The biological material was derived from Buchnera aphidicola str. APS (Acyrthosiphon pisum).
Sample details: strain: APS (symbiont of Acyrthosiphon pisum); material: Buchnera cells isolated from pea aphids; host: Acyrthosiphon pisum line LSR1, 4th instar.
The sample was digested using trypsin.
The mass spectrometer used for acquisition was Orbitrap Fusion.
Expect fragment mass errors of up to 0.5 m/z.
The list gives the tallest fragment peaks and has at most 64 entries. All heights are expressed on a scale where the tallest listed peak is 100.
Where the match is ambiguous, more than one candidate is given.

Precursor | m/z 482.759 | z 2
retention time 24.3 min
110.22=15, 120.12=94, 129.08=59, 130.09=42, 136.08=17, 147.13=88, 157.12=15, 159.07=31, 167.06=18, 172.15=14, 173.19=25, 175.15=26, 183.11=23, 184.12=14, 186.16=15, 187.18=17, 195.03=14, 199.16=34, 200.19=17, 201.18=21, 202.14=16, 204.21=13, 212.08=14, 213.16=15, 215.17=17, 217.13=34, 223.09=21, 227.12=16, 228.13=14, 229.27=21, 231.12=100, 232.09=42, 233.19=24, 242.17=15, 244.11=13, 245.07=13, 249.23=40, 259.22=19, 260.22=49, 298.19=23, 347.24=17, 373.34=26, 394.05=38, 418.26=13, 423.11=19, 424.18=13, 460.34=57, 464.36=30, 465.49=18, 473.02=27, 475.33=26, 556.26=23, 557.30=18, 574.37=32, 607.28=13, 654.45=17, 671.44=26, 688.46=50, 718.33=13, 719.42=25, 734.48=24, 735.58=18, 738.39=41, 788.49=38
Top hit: EFNNSILK
Conf.: 0.99
Modifications: none; Matched intensity: 31%; Cleavages seen: 7 of 7; Protein: NADH-quinone oxidoreductase subunit M (nuoM, P57263); Residues: 495-502; Observed mass: 963.503 Da; Order not shown by the fragments: none
Ions assigned: 120.12 -> immonium F | 129.08 -> y1-H2O+ | 147.13 -> y1+ | 242.17 -> y2-H2O+ | 249.23 -> a2+ | 259.22 -> b2-H2O+ | 260.22 -> y2+ | 373.34 -> y3+ | 418.26 -> y7++ | 460.34 -> y4+ | 574.37 -> y5+ | 688.46 -> y6+